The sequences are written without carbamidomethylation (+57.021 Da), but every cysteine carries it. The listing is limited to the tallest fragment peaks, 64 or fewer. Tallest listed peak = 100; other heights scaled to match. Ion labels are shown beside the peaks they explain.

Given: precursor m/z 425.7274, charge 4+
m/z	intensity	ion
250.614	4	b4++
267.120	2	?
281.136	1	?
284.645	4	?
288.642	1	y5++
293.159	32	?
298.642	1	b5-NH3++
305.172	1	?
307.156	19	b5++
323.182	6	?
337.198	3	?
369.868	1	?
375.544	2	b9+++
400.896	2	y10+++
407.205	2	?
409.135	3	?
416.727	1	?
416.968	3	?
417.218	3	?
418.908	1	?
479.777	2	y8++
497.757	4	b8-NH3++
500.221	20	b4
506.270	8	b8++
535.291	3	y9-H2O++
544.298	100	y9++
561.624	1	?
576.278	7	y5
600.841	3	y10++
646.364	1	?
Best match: NRNDIERILGDKAW
Certainty: 90%
Modifications: none; Elemental formula: C73H118N24O23; Monoisotopic mass: 1698.8802 Da; Precursor mass error: +0.2 ppm; Bonds covered: 5 of 13; Protein match: UDP-arabinopyranose mutase (EZY11, A2PZC2); Position in protein: 58-71; Species: Chlamydomonas reinhardtii

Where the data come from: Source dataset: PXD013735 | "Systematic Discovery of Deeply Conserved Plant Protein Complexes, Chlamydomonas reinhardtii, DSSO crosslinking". The sample analysed here came from Chlamydomonas reinhardtii. Co-fractionation and crosslinking mass spectrometry to discover conserved protein complexes in Chlamydomonas reinhardtii. A native cell extract was separated by size exclusion chromatography. Each fraction was crosslinked with DSSO and digested with trypsin or chymotrypsin, and each digest was run twice. Sample conditions: run type: fraction series; strain: UTEX 90; material: whole-cell native extract; treatment: DSSO crosslinking (0.5 mM, 1 hour); extract: size exclusion chromatography fraction of native extract; fraction: SEC fraction 14. The proteins were cleaved with chymotrypsin. MS2 spectra: CID, acquired on Orbitrap Fusion Lumos.